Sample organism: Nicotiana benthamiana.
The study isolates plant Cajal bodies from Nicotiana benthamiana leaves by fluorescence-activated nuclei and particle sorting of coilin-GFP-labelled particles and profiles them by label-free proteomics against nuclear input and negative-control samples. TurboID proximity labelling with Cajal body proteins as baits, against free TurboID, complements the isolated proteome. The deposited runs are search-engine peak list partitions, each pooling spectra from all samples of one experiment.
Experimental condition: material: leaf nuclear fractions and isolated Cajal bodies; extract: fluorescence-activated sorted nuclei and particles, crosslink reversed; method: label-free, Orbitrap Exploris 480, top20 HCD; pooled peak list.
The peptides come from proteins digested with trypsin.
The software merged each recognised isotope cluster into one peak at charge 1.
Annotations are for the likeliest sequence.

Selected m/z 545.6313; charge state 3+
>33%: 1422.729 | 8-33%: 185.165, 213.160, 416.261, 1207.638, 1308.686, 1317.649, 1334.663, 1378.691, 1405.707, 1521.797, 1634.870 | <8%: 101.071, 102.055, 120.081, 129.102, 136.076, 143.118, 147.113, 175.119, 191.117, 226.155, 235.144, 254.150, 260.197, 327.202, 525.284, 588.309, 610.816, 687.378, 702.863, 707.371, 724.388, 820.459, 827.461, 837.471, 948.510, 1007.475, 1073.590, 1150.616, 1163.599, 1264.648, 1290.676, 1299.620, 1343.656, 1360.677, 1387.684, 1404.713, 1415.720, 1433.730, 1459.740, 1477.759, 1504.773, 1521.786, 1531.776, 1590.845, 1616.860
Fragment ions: no assignments
Proposed sequence: none found